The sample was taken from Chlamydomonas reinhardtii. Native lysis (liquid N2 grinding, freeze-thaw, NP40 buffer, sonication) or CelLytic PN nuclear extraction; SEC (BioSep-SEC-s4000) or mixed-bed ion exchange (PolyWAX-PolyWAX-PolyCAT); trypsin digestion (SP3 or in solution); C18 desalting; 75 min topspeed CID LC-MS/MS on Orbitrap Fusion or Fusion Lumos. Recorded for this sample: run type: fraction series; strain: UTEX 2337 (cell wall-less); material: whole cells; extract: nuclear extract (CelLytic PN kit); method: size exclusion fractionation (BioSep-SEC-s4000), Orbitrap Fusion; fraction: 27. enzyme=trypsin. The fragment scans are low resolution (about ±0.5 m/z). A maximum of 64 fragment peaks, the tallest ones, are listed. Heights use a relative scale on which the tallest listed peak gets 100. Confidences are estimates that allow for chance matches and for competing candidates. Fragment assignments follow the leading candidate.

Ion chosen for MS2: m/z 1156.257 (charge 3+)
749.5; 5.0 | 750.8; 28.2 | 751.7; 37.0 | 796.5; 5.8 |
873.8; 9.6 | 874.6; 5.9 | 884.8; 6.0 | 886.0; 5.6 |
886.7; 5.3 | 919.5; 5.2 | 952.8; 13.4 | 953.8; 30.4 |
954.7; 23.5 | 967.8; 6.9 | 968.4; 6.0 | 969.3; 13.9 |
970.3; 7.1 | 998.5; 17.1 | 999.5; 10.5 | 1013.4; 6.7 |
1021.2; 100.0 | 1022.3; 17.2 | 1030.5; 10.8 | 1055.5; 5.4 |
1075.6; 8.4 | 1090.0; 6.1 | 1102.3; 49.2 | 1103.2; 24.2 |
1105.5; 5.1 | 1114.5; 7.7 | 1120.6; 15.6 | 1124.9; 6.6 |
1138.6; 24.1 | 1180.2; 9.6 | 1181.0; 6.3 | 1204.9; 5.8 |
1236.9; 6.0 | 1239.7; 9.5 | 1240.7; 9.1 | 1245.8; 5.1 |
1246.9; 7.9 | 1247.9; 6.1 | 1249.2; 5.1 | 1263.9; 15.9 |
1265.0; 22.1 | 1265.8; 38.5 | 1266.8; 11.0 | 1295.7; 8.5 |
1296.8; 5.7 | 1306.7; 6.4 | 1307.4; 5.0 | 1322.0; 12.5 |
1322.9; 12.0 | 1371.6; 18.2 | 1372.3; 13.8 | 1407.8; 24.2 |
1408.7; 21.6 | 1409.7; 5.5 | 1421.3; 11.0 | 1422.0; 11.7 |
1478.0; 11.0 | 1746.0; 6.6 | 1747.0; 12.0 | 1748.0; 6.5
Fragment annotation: no ion series assigned
Proposed sequence: none found
Precursor neutral mass: 3465.749 Da